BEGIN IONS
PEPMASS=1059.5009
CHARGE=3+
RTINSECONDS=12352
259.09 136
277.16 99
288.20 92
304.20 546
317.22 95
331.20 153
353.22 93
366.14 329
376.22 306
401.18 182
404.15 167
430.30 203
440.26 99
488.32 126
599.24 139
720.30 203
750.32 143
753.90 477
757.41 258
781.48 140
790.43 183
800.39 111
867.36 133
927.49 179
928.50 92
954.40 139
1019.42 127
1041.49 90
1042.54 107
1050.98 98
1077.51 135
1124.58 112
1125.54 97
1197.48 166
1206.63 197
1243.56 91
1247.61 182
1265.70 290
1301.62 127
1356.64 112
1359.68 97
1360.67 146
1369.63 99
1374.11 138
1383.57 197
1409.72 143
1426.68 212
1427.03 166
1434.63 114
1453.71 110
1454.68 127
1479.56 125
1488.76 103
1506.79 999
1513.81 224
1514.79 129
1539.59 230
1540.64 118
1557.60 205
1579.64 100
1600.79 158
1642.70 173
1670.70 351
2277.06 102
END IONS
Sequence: REDGFDFSNEADSSIPGSPIQHGSTDLGIK
Certainty: strong, 90%
Modifications: none; Share of listed intensity explained: 44%; Cleavages seen: 14 of 29; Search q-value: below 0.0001; Observed mass: 3175.481 Da; Order taken from the database: R1-D3, G4-D6, N9-E10, A11-D12, G17-S18, P19-Q21, G23-D26, G28-K30
Peak identities: y15+ 1506.79, y15++ 753.90, b15+ 1670.70, y12+ 1265.70, b14-H2O+ 1539.59, b14+ 1557.60, y4+ 430.30, b6+ 720.30, b12+ 1383.57, y8+ 790.43, b3+ 401.18, y9+ 927.49, a15+ 1642.70, b10+ 1197.48, y14+ 1409.72, b10++ 599.24, b8+ 954.40, b26++ 1374.11, b7+ 867.36, y15-H2O+ 1488.76, y3+ 317.22

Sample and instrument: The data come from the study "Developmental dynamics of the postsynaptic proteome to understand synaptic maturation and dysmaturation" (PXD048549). The study's record names Callithrix jacchus and Mus musculus. The sample: health: normal; time: adult; extract: postsynaptic density fraction. Protease for the digest: trypsin. Mass spectrometer Q Exactive HF-X, fragmentation HCD.